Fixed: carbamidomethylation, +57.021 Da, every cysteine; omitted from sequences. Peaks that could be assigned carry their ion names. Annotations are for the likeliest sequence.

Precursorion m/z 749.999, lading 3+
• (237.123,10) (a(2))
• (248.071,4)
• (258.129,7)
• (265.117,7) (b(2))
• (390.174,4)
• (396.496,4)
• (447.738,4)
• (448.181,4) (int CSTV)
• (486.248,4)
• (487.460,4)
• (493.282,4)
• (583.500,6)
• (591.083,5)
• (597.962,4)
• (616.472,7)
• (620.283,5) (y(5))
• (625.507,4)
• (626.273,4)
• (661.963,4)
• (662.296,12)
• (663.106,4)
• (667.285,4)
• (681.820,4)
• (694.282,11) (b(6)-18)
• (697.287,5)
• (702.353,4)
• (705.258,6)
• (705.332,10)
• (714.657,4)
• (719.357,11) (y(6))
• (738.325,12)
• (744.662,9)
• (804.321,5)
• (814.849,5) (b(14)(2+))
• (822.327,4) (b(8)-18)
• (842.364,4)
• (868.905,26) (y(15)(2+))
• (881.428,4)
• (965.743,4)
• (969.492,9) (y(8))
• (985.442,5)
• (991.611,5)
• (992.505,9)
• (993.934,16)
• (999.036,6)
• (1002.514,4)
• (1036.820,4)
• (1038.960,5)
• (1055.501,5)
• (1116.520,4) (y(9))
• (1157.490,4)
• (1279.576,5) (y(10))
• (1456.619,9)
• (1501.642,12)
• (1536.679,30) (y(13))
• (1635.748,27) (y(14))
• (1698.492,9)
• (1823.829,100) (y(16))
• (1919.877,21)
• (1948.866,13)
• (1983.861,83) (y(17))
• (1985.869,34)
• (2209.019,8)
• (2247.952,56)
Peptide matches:
#1 TYCSTVGAEYM[Oxidation]HIVDTQEK (confidence 0.99)
Theoretical neutral mass: 2246.9824 Da
Explained intensity: 47%
Cleavages seen: 10 of 18
Observed mass: 2246.975 Da

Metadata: The proteins were cleaved with trypsin. Recorded on timsTOF Pro.